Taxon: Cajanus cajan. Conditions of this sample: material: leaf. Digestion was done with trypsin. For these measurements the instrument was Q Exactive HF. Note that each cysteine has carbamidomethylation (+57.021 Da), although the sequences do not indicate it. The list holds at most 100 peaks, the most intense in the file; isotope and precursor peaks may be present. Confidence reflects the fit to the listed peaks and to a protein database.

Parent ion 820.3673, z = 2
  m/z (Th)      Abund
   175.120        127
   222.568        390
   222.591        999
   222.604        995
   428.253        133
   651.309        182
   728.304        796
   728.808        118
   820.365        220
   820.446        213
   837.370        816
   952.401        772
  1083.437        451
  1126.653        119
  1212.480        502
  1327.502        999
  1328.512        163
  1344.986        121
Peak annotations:
m/z 175.120: y1 +R
m/z 651.309: y7
m/z 837.370: y9 +GE
m/z 952.401: y10 +D
m/z 1083.437: y11 +M
m/z 1212.480: y12 +E
m/z 1327.502: y13 +D
m/z 728.304: y14(2+) +K
m/z 428.253: b4
m/z 820.365: precursor(2+)
m/z 728.808: y14(2+) M+1
m/z 1328.512: y13 M+1
Top candidate: AIKDEMDGETSGSSGR
Probability correct: 99%
Molecular formula: C63H106N20O29S; Mass error: +2.8 ppm; Matched intensity: 65%; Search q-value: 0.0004; Protein: Uncharacterized protein ycf36 (KK1_025718, A0A151SCA6); Location: 46-61; Taxon: Cajanus cajan; Observed mass: 1638.720 Da; Residues whose order the peaks leave open: A1-I2, G8-E9, T10-G15